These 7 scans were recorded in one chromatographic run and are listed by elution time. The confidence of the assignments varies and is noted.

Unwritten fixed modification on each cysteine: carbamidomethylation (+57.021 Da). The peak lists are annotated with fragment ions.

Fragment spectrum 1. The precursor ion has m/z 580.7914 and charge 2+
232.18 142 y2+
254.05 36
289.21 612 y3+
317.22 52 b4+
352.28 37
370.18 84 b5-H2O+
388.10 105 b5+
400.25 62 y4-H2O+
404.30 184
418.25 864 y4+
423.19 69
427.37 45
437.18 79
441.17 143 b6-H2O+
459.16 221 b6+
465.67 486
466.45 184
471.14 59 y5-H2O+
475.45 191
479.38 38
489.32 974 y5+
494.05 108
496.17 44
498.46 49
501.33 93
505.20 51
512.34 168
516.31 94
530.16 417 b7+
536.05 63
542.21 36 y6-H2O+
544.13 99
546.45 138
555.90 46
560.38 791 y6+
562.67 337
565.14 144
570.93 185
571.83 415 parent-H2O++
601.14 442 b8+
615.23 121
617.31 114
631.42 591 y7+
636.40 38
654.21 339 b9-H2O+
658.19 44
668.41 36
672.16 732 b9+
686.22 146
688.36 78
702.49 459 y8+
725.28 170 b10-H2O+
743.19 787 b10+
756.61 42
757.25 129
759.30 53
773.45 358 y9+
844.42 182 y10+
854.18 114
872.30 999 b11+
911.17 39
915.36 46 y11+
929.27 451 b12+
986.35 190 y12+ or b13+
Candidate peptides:
#1 SSAAAAAAAAEGGR: highly likely, 90%
Modifications: none
Molecular formula: C45H77N17O19

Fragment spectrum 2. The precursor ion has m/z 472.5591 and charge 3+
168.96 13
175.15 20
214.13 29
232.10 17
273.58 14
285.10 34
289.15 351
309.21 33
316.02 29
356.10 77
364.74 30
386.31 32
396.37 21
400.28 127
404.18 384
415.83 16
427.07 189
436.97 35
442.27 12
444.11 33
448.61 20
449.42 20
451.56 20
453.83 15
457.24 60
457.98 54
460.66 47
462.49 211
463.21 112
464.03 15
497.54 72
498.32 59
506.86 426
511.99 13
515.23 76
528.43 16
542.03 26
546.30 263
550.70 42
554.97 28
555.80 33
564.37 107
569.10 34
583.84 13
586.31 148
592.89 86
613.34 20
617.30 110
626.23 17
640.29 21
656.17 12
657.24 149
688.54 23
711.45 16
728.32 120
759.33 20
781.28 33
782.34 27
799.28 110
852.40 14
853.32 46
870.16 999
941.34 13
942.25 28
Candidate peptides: unassigned

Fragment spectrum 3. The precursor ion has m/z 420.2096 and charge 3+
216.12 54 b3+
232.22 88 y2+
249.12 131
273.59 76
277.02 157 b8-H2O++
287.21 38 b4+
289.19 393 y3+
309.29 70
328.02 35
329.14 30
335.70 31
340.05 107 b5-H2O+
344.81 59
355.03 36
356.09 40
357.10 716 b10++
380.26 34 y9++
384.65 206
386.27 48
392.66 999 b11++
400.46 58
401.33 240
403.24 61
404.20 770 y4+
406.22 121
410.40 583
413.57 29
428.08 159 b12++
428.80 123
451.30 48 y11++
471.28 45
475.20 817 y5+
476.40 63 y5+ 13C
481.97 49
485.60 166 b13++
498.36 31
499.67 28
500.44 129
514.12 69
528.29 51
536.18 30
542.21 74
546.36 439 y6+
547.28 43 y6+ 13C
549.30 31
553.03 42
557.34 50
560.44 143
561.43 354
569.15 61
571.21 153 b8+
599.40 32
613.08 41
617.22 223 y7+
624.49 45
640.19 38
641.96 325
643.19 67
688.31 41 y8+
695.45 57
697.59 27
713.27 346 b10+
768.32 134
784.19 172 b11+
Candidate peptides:
#1 SGAAAAAAAAAADGGR: almost certain, 99%
Modifications: none
Molecular formula: C49H83N19O20
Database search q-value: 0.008

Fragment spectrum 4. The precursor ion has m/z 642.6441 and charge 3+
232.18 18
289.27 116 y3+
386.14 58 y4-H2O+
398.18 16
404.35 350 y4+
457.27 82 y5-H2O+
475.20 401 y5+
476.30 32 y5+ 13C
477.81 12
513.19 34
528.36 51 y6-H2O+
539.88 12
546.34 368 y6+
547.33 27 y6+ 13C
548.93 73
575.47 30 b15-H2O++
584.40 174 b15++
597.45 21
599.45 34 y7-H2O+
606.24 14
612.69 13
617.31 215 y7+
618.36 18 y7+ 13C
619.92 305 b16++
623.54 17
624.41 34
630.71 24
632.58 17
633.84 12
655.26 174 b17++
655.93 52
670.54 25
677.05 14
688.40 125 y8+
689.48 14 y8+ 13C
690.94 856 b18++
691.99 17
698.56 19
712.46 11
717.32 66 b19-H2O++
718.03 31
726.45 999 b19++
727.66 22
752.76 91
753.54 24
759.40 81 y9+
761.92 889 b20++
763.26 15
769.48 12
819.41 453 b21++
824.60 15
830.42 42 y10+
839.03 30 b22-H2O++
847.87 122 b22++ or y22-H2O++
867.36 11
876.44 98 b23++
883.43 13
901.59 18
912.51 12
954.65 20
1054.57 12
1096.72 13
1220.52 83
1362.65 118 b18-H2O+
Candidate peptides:
#1 GRGPGGESGGAAAAAAAAAADGGR: almost certain, 99%
Modifications: none
Molecular formula: C75H124N30O30
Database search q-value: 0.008

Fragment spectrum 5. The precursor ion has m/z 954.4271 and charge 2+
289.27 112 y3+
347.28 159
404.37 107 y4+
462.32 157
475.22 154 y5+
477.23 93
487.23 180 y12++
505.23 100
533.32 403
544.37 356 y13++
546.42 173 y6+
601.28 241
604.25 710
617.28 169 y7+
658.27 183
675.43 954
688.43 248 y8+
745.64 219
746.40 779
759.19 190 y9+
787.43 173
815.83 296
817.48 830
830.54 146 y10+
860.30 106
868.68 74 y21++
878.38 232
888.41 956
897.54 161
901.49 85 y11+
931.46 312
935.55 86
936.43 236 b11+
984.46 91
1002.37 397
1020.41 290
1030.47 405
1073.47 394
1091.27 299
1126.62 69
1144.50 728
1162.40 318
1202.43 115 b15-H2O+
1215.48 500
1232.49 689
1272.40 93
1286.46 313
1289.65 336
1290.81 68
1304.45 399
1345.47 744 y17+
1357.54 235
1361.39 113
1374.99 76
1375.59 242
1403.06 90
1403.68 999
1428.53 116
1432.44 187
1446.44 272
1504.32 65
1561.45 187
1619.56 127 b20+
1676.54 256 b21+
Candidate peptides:
#1 [Formyl]-GSYGGLGGGSDAAAAAAAADGGR: less likely, 35%
#2 other: more likely than not, 65%

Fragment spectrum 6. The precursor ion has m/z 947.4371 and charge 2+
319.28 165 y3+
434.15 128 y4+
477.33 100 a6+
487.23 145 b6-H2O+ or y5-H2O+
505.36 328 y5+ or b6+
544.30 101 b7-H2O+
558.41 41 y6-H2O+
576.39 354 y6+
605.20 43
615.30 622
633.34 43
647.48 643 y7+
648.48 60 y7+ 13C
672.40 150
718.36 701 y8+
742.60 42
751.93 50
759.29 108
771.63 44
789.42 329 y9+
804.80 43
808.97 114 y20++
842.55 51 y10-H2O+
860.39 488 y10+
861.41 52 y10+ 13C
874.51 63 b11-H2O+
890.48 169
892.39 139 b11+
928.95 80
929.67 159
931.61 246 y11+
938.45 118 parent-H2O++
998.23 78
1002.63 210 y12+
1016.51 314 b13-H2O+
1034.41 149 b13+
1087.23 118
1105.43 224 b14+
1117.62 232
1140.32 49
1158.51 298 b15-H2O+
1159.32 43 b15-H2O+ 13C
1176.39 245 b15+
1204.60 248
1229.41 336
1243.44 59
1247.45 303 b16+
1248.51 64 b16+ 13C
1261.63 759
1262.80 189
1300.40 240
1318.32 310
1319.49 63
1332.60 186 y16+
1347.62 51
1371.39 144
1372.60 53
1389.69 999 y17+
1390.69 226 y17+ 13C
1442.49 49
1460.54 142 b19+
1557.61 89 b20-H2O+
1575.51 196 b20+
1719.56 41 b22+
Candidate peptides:
#1 GYGGLGGGSDAAAAAAAAADSGR: highly likely, 95%
Modifications: none
Molecular formula: C76H120N26O31

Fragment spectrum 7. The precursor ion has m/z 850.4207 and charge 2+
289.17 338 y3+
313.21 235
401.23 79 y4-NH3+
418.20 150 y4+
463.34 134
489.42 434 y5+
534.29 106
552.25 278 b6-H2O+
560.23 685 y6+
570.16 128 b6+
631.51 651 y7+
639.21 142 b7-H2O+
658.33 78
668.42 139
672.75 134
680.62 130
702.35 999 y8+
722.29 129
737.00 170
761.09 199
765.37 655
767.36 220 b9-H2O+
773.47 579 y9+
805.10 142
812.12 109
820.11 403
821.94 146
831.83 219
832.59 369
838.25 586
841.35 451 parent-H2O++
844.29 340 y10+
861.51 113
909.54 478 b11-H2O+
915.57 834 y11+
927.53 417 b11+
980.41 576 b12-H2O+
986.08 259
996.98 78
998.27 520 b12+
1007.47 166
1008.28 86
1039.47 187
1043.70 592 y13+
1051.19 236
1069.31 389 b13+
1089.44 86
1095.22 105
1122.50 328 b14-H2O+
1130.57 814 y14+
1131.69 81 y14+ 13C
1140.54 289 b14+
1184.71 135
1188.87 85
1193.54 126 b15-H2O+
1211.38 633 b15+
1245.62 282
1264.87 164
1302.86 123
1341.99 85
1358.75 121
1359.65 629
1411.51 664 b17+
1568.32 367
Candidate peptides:
#1 RGLGGESGAAAAAAAAEGGR: about even, 45%
#2 RGIGGESGAAAAAAAAEGGR: about even, 45%
The I/L forms fit the peaks equally well.

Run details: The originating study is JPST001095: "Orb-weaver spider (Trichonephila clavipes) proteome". In terms of species, the sample is from Trichonephila clavipes. Experimental condition: material: dragline silk. Enzyme used for proteolysis: trypsin. Spectrometer: LTQ Orbitrap. Fragment m/z values are accurate only to about 0.5.